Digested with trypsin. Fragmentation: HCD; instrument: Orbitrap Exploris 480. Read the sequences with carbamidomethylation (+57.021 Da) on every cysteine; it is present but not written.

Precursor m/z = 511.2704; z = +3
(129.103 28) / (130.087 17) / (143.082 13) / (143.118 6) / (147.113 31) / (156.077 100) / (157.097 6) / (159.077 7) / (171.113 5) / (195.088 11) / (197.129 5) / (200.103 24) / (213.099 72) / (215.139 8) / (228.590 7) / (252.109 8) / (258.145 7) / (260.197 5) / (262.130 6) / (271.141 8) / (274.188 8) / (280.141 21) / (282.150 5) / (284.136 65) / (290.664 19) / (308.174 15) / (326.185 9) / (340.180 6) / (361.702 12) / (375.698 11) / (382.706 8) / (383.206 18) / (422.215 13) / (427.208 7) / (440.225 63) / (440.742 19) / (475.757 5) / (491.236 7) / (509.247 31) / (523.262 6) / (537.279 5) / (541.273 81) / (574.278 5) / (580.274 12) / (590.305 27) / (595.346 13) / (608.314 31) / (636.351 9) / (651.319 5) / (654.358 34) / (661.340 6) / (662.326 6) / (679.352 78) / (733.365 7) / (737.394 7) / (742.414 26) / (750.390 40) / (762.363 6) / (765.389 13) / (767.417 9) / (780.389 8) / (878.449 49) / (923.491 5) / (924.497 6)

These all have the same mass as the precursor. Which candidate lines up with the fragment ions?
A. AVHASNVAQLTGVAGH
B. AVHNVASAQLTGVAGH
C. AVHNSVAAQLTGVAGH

It's C: AVHNSVAAQLTGVAGH.

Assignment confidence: 99%
Peak annotations: {"y1": 156.077, "y2": 213.099, "y3": 284.136, "y4": 383.206, "y5": 440.225, "y6": 541.273, "y6(2+)": 271.141, "y7": 654.358, "y10": 924.497, "b2": 171.113, "b3": 308.174, "b4": 422.215, "b5": 509.247, "b6": 608.314, "b7": 679.352, "b7(2+)": 340.180, "b8": 750.390, "b8(2+)": 375.698, "b9": 878.449, "y2-18": 195.088, "y6-18": 523.262, "y7-18": 636.351, "y8-17": 765.389, "y8-18(2+)": 382.706, "b5-18": 491.236, "b6-18": 590.305, "b7-18": 661.340, "b7-17": 662.326, "b8-17": 733.365, "a2": 143.118, "internal GV-28": 129.103, "internal GV": 157.097, "internal TG": 159.077, "internal LT-18": 197.129, "internal AQ": 200.103, "internal LT": 215.139, "internal HN": 252.109, "internal SVA": 258.145}
Looks chimeric with: AAHFFSTLK, charge 2, m/z 511.28; its peaks: b2 143.082, y1 147.113, y2 260.197, b3 280.141, b4 427.208, b5 574.278, y5 595.346, y6 742.414, b7 762.363